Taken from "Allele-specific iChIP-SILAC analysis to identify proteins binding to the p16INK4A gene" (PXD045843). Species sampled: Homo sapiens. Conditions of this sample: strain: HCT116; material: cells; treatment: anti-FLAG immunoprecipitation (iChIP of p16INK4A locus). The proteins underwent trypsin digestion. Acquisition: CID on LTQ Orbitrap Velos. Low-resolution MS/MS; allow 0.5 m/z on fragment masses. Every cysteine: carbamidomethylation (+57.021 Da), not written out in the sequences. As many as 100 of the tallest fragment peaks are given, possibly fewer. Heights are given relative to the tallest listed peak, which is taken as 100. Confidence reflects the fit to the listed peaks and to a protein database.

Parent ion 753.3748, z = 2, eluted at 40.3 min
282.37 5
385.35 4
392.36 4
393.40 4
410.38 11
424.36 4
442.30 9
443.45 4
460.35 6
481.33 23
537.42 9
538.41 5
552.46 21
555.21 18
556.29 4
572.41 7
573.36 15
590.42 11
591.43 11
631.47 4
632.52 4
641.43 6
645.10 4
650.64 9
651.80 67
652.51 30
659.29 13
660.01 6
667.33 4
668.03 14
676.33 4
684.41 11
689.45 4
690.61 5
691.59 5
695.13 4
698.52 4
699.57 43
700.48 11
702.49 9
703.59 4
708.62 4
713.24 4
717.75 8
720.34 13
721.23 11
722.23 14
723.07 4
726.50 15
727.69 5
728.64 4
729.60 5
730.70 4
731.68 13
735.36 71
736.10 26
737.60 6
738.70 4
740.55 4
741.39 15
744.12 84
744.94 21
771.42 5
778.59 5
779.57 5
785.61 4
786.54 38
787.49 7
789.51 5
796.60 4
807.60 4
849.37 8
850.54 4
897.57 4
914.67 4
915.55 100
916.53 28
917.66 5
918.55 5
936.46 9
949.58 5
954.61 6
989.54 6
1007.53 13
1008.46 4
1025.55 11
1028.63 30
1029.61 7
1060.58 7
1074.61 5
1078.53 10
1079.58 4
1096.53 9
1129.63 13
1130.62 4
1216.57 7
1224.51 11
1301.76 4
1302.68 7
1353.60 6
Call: STTSTIESFAAQEK(+6) (confident)
Theoretical neutral mass: 1504.7352 Da; Share of listed intensity explained: 49%; Cleavages seen: 10 of 13; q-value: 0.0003; Protein: Luc7-like protein 3 (LUC7L3, O95232); Protein positions: 174-187; Organism: Homo sapiens
Fragment matches: 915.55 (y8), 744.12 (precursor-H2O^2), 699.57 (y6), 786.54 (y7), 1028.63 (y9), 916.53 (y8 13C), 481.33 (y4), 552.46 (y5), 573.36 (b6-H2O), 720.34 (b7), 1129.63 (y10), 1007.53 (b10-H2O), 1025.55 (b10), 1224.51 (b12), 410.38 (y3), 700.48 (y6 13C), 591.43 (b6), 1078.53 (b11-H2O), 702.49 (b7-H2O), 1096.53 (b11), 936.46 (b9-H2O), 1029.61 (y9 13C), 787.49 (y7 13C), 954.61 (b9), 1353.60 (b13), 460.35 (b5-H2O), 789.51 (b8-H2O), 282.37 (y2), 897.57 (y8-H2O), 807.60 (b8), 392.36 (y3-H2O), 1008.46 (b10-H2O 13C), 1079.58 (b11-H2O 13C), 1130.62 (y10 13C), 703.59 (b7-H2O 13C)